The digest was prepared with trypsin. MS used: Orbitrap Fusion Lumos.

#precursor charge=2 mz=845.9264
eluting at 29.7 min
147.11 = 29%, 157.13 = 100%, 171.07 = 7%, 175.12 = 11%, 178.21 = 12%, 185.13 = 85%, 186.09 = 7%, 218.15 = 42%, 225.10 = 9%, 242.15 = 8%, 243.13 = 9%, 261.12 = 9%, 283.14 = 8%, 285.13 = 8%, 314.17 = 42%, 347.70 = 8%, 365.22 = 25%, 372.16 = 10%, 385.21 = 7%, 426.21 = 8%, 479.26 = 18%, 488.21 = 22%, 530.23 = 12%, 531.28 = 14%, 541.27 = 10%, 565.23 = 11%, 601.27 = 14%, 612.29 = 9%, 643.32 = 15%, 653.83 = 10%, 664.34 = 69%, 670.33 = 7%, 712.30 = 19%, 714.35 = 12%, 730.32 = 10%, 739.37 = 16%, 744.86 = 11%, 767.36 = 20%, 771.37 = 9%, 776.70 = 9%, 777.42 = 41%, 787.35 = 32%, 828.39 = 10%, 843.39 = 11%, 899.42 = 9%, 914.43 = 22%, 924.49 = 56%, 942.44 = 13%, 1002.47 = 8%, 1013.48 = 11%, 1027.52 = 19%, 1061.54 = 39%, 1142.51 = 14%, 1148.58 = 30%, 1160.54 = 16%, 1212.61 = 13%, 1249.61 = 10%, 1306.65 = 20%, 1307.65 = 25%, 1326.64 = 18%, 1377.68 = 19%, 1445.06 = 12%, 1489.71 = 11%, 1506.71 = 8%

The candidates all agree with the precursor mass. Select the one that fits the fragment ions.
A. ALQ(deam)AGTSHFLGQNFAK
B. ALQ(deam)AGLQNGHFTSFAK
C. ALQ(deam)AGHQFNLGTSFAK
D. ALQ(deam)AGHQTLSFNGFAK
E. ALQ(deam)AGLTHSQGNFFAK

Option A. Match counts for b and y ions: 21 for A, 12 for B, 13 for C, 12 for D and 12 for E.

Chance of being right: 0.99
Identified fragments:
147.11,y1
157.13,a2
185.13,b2
186.09,int GQ
218.15,y2
225.10,int SH
243.13,int LQ(deam)
285.13,int HF
314.17,b3
365.22,y3
372.16,int SHF
385.21,b4
479.26,y4
531.28,y9^2
612.29,b7-18
653.83,y12^2
664.34,y6
739.37,a8
744.86,y14-18^2
767.36,b8
777.42,y7
914.43,b9
924.49,y8
1027.52,b10
1061.54,y9
1148.58,y10
1249.61,y11
1306.65,y12
1307.65,y12 isotope
1326.64,b13
1377.68,y13
1489.71,y14-17